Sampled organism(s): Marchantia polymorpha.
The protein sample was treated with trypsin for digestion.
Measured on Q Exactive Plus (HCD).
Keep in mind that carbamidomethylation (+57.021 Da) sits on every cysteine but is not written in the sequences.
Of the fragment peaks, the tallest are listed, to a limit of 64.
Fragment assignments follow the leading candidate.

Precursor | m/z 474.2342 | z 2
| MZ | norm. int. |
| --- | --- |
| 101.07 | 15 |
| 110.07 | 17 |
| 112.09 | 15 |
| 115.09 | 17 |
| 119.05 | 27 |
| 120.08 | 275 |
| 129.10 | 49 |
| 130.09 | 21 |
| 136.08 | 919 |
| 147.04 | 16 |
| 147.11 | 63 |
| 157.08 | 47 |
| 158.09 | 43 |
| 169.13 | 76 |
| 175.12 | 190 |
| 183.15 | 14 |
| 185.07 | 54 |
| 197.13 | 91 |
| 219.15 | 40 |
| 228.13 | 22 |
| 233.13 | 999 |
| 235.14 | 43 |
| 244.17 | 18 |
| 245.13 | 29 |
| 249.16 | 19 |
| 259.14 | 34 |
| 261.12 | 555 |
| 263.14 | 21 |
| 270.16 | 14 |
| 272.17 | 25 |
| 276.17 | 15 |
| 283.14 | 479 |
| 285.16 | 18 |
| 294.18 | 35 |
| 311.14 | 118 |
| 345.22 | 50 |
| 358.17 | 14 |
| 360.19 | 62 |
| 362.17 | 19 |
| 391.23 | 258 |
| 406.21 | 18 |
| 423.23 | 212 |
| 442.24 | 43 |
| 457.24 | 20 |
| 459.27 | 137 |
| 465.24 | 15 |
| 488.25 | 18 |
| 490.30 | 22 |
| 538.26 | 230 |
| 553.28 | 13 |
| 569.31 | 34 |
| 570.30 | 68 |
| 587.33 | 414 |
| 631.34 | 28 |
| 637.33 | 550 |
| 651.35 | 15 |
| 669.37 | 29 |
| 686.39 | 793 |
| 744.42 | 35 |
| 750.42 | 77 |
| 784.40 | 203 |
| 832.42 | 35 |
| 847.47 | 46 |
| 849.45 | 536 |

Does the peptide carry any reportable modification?
Nope.

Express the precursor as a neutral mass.
946.454 Da [(m/z − 1.00728) × 2].

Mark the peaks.
175.12 (y1+) | 276.17 (y2+) | 423.23 (y3+) | 538.26 (y4+) | 637.33 (y5+) | 784.40 (y6+) | 311.14 (b2+) | 158.09 (y1-NH3+) | 259.14 (y2-NH3+) | 406.21 (y3-NH3+) | 261.12 (y4-NH3++) | 283.14 (a2+) | 362.17 (int FVD) | 112.09 (immonium R-NH3) | 120.08 (immonium F) | 136.08 (immonium Y)

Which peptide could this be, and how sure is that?
YFVDFTR
Posterior probability: 99%
Apparently also in the isolation window: VPYPVPFK, charge 2, m/z 473.77; its peaks: 147.11 (y1+) | 197.13 (b2+) | 294.18 (y2+) | 360.19 (b3+) | 391.23 (y3+) | 457.24 (b4+) | 490.30 (y4+) | 750.42 (y6+) | 847.47 (y7+)